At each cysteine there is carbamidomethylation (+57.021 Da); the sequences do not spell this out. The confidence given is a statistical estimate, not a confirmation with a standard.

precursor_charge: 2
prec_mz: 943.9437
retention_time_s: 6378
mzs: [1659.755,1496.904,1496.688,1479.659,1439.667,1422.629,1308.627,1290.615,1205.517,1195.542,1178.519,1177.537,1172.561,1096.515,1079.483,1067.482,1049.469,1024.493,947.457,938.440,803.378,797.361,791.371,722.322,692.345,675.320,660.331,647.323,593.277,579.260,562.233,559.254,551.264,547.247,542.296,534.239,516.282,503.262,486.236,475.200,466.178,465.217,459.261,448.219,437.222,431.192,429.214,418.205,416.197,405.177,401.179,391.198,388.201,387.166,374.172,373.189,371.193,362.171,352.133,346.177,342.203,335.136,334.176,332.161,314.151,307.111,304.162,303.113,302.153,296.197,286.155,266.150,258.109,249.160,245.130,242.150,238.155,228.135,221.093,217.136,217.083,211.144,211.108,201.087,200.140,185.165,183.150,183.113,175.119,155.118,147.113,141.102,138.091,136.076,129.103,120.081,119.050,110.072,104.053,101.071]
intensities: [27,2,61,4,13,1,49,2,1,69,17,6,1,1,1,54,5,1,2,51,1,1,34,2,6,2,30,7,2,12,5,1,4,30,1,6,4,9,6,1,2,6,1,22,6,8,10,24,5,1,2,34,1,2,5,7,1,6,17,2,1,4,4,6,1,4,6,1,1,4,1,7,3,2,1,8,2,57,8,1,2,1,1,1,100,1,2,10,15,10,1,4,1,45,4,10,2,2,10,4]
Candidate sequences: {"NLYGMLQEFMLENER": 0.99}
Modifications: none | Theoretical neutral mass: 1885.8703 Da | Precursor mass error: +1.4 ppm | Bond coverage: 13 of 14 | Protein match: Kinesin-like protein KIF12 (KIF12, Q96FN5)
Peak labels: 200.140 -> a2, 1195.542 -> y9, 1496.688 -> y12, 228.135 -> b2, 1067.482 -> y8, 938.440 -> y7, 1308.627 -> y10, 136.076 -> imm Y, 791.371 -> y6, 391.198 -> b3, 660.331 -> y5, 547.247 -> y4, 1659.755 -> y13, 418.205 -> y3, 448.219 -> b4, 352.133 -> internal YGM, 1178.519 -> y9-NH3, 175.119 -> y1, 1439.667 -> y11, 579.260 -> b5, 104.053 -> imm M, 120.081 -> imm F, 221.093 -> internal YG, 431.192 -> b4-NH3, 242.150 -> internal LQ, 373.189 -> b3-H2O, 692.345 -> b6, 1177.537 -> y9-H2O, 304.162 -> y2, 465.217 -> internal LYGM, 1049.469 -> y8-H2O, 374.172 -> b3-NH3, 562.233 -> b5-NH3, 334.176 -> internal LYG, 551.264 -> a5, 1479.659 -> y12-NH3, 101.071 -> imm Q, 258.109 -> internal QE, 675.320 -> b6-NH3, 401.179 -> y3-NH3, 1290.615 -> y10-H2O, 387.166 -> internal QEF-H2O, 302.153 -> internal GML, 405.177 -> internal QEF, 217.136 -> internal ML-CO, 245.130 -> internal ML, 371.193 -> internal LQE, 286.155 -> y2-H2O, 1096.515 -> b9, 211.108 -> b2-NH3, 1422.629 -> y11-NH3, 803.378 -> b7-NH3, 1079.483 -> b9-NH3

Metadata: Organism: Homo sapiens. Sample conditions: material: kidney tissue; method: LC-MS/MS, Q Exactive HF. The peptides come from proteins digested with trypsin. The method of fragmentation was HCD.